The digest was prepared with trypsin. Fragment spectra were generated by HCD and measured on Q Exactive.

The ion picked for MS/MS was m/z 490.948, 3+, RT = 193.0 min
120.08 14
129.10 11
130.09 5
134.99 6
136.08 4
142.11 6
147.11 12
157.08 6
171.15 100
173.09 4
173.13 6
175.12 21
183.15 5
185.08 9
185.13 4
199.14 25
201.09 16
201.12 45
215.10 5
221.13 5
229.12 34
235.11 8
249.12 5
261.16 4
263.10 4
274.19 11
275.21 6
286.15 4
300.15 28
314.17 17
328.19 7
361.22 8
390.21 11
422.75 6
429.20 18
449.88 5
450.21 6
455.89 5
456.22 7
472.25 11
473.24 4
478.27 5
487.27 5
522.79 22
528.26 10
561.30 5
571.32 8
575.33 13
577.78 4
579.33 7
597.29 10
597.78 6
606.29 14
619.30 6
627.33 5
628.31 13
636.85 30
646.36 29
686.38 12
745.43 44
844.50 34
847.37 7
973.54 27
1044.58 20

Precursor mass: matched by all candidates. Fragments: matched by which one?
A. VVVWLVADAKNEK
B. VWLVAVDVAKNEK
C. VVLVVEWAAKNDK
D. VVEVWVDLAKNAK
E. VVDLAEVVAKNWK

VVDLAEVVAKNWK, listed as E.

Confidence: very high, 99%
What each peak is: 129.10 (y1-H2O), 130.09 (y1-NH3), 147.11 (y1), 171.15 (a2), 173.09 (AE-CO internal), 185.13 (LA internal), 199.14 (b2), 201.09 (AE internal), 201.12 (DL-CO internal), 215.10 (VD internal), 229.12 (DL internal), 300.15 (DLA internal), 314.17 (b3), 328.19 (VDL internal), 422.75 (y7(2+)), 429.20 (DLAE internal), 478.27 (y8-H2O(2+)), 487.27 (y8(2+)), 522.79 (y9(2+)), 575.33 (y4), 579.33 (y10(2+)), 627.33 (b6), 636.85 (y11(2+)), 646.36 (y5), 686.38 (y12(2+)), 745.43 (y6), 844.50 (y7), 973.54 (y8), 1044.58 (y9)